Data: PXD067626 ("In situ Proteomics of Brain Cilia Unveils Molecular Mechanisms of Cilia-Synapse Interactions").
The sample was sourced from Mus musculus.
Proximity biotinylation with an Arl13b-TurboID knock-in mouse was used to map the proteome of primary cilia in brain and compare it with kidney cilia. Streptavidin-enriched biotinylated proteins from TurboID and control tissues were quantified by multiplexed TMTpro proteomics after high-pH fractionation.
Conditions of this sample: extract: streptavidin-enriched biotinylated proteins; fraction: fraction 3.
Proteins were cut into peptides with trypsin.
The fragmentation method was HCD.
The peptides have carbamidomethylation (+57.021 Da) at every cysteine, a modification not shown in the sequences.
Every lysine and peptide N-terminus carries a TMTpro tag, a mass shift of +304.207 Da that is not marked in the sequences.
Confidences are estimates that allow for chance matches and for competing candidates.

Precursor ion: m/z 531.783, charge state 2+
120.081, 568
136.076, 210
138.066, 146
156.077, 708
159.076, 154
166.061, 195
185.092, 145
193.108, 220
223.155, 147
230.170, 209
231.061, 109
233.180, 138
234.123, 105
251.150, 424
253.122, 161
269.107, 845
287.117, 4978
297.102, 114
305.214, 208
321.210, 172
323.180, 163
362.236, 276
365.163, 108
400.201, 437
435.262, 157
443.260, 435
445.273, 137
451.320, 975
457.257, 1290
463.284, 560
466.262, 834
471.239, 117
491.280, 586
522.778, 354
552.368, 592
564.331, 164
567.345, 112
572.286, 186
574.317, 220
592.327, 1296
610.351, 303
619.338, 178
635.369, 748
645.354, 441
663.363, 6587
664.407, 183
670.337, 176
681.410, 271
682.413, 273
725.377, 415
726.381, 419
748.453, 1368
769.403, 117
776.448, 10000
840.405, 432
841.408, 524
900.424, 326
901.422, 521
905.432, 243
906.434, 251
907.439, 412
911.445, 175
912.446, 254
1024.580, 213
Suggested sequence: GETALHM, probability 99%
Elemental formula: C39[13C]7H76N10[15N]2O14S | Bonds covered: 6 of 6 | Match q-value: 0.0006 | Peptide ends: one end was not made by the enzyme | Order taken from the database: none
Explained peaks:
m/z 776.448: b5
m/z 663.363: b4
m/z 287.117: y2
m/z 748.453: a5
m/z 592.327: b3
m/z 457.257: b6^2+
m/z 269.107: y2-H2O
m/z 635.369: a4
m/z 491.280: b2
m/z 463.284: a2
m/z 645.354: b4-H2O
m/z 400.201: y3
m/z 251.150: internal LH
m/z 522.778: prec-H2O^2+
m/z 362.236: b1
m/z 574.317: b3-H2O
m/z 305.214: cleaved tag
m/z 572.286: y5
m/z 564.331: a3
m/z 223.155: internal LH-CO
m/z 471.239: y4